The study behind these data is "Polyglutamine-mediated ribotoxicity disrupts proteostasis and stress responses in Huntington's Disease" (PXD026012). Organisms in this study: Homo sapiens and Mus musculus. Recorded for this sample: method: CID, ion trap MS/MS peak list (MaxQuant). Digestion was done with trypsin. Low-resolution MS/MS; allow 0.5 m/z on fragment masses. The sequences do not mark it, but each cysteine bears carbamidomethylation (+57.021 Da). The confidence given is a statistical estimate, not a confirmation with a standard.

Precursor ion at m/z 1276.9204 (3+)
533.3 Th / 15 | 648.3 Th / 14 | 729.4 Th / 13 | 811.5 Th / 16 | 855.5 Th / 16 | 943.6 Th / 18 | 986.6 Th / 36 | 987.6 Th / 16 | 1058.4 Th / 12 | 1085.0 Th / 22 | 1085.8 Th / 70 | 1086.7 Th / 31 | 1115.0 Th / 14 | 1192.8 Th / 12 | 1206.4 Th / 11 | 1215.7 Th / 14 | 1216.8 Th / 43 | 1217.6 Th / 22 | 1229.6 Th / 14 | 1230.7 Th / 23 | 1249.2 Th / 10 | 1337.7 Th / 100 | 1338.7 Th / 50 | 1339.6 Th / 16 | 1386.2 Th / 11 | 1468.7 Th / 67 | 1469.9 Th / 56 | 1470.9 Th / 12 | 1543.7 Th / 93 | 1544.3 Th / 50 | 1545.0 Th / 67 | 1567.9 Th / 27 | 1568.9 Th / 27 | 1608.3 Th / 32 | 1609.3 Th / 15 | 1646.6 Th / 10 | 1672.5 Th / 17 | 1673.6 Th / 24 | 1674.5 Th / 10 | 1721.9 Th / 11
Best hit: EDTAPTQAVSESDDIVCGISDIDDLSVALDKPCHR
Reliability: 20%
Runners-up: [Carbamyl]-VLMVEEPSMNLEWLYGCPPPYHTFEEPVYMK 15%; something else 65%
Neutral mass: 3827.739 Da
Peak identities (best match): 648.3 -> y11^2, 1085.8 -> y19^2, 1543.7 -> y28^2